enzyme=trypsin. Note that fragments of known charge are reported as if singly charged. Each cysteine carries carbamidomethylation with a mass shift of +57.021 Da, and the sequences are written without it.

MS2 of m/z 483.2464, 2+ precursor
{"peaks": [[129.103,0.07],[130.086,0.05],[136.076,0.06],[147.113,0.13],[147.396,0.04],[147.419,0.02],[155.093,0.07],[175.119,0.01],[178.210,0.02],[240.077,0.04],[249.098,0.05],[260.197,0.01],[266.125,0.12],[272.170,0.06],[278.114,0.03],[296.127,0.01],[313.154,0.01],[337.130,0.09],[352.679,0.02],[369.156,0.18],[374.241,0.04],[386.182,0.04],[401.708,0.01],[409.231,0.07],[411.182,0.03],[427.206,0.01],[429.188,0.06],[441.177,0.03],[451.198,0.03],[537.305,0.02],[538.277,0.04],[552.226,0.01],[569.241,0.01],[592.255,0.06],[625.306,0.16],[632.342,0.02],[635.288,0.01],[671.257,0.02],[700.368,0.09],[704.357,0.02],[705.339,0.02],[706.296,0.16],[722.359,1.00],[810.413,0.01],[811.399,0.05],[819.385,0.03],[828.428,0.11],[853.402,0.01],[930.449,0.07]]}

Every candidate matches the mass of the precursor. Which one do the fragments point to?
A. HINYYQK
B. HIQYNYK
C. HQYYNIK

C

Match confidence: 0.99
Fragment assignments: 129.103 y1-H2O; 130.086 y1-NH3; 136.076 Imm-Y; 147.113 y1; 249.098 b2-NH3; 260.197 y2; 266.125 b2; 374.241 y3; 411.182 b3-H2O; 429.188 b3; 441.177 internal-YYN; 537.305 y4; 569.241 internal-QYYN; 592.255 b4; 700.368 y5; 706.296 b5; 811.399 y6-NH3; 819.385 b6; 828.428 y6